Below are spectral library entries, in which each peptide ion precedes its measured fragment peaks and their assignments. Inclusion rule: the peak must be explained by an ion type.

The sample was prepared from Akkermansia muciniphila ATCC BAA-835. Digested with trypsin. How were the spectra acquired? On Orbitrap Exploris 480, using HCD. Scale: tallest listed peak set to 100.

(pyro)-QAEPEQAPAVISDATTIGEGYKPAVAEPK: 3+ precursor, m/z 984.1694
129.102	10	y1-18
169.097	6	int. AP
199.108	9	int. EP-28
227.103	37	int. EP
244.166	26	y2
268.166	12	int. PAV
355.160	70	int. PEQ
381.249	5	int. PAVI
409.174	10	b4
426.198	33	int. PEQA
444.247	6	y4
538.215	13	b5
583.309	7	int. PAVISD
623.322	4	y12^2
666.270	9	b6
711.405	19	y7
719.306	4	b7-18
737.307	37	b7
816.433	6	y16^2
839.500	6	y8
880.459	17	y26^3
917.470	15	y18^2
974.007	18	y19^2
978.489	5	precursor-17^3
1023.547	9	y20^2
1059.578	15	y10
1098.590	5	y22-18^2
1099.076	6	y22-17^2
1107.594	100	y22^2
1143.110	26	y23^2
1198.623	8	y24-17^2
1207.132	7	y24^2
1245.647	29	y12
1358.732	7	y13
1459.791	7	y14
1560.826	5	y15
1833.917	4	y18
Confidence in the match: fairly high

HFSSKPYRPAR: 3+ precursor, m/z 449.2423
110.071	76	immonium H
112.087	1	immonium R-17
120.081	4	immonium F
175.119	14	y1
216.134	4	int. SK
257.140	22	a2
285.134	16	b2
343.209	4	y3
371.705	2	y6-17^2
380.215	4	y6^2
415.206	2	b7-18^2
435.749	1	y7-17^2
443.240	5	precursor-18^3
443.571	10	precursor-17^3
444.267	3	y7^2
487.781	7	y8^2
522.286	4	y9-18^2
522.785	7	y9-17^2
531.296	74	y9^2
595.821	6	y10-18^2
596.320	11	y10-17^2
604.830	100	y10^2
645.345	2	y5-17
742.398	14	y6-17
759.426	5	y6
957.524	1	y8-17
Confidence in the match: high